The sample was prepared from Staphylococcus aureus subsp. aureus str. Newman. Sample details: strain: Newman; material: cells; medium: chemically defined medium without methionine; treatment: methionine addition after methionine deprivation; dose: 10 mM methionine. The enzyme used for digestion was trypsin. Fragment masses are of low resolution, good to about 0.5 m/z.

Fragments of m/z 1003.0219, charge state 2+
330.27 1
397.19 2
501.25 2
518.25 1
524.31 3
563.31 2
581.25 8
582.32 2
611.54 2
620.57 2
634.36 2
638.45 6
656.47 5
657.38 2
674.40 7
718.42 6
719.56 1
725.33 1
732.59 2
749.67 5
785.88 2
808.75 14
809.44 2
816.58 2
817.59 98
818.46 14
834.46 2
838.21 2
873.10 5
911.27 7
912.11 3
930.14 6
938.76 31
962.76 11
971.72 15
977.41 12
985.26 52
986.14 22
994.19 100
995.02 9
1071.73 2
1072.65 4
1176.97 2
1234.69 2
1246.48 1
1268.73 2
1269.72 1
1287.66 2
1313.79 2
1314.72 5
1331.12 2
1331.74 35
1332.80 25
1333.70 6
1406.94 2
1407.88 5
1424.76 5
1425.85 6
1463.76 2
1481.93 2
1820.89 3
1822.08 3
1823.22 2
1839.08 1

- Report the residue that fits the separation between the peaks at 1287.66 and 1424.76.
  Taking the difference yields 137.10, in agreement with histidine (H), residue mass 137.06.

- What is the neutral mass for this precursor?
  The neutral mass is 2004.029 Da, from (m/z − 1.00728) × 2.

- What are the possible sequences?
  1) ELEK[Label:13C(6)15N(2)]R[Label:13C(6)15N(4)]PYAPGQHGPNQR[Label:13C(6)15N(4)] 0.99

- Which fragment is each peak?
  y4 = 524.31, y5-H2O = 563.31, y5 = 581.25, y5 isotope = 582.32, b5-H2O = 656.47, b5 = 674.40, y6 = 718.42, y6 isotope = 719.56, y13++ = 749.67, y14++ = 817.59, y15-H2O++ = 873.10, y16++ = 938.76, precursor-H2O++ = 994.19, y11 = 1234.69, b11 = 1287.66, y12-NH3 = 1314.72, y12 = 1331.74, y12 isotope = 1332.80, b12-NH3 = 1407.88, b12 = 1424.76, b13-H2O = 1463.76, b16 = 1820.89, b16 isotope = 1822.08

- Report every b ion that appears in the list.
  b5, b11, b12 and b16.

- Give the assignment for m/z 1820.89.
  m/z 1820.89 = b16; the first 16 residues (ELEKRPYAPGQHGPNQ), charge 1+.

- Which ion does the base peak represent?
  m/z: 994.19 | Ion: precursor-H2O++ | Description: the whole peptide after loss of water

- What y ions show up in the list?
  y4, y5, y6, y11, y12, y13, y14 and y16.